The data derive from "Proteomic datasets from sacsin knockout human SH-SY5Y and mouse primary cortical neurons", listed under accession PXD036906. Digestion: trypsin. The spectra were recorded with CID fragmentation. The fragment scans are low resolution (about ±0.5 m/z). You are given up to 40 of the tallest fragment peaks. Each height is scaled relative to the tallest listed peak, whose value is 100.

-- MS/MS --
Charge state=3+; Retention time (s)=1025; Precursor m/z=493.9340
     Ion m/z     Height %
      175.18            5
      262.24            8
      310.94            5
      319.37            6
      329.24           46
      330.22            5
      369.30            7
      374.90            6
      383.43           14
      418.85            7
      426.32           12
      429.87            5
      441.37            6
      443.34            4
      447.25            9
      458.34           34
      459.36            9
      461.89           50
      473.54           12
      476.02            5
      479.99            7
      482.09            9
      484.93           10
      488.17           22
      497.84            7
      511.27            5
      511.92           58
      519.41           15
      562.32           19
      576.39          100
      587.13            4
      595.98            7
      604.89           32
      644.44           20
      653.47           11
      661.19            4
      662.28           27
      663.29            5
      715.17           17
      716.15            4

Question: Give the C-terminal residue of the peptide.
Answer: Residue: arginine (R).

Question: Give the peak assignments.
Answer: 175.18 = y1 | 319.37 = b4^2+ | 329.24 = y3 | 383.43 = b5^2+ | 418.85 = b6^2+ | 426.32 = b2-NH3 | 443.34 = b2 | 447.25 = b7^2+ | 458.34 = y4 | 459.36 = y4 iso1 | 461.89 = y9-H2O^2+ | 488.17 = precursor-H2O^3+ | 511.92 = b8^2+ | 519.41 = y10^2+ | 576.39 = b9^2+ | 604.89 = b10^2+ | 644.44 = y6 | 653.47 = b11^2+ | 715.17 = y7 | 716.15 = y7 iso1

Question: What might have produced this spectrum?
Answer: [TMT6plex]-RGPPQAGEEGPR, confident

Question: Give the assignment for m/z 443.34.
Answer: m/z 443.34 is labelled b2, which refers to the first 2 residues (RG), charge 1+.

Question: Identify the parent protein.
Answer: non-specific serine/threonine protein kinase (Lmtk3, A0A3B2WCD2), residues 1110 to 1121.

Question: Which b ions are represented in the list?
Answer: b2, b4, b5, b6, b7, b8, b9, b10 and b11.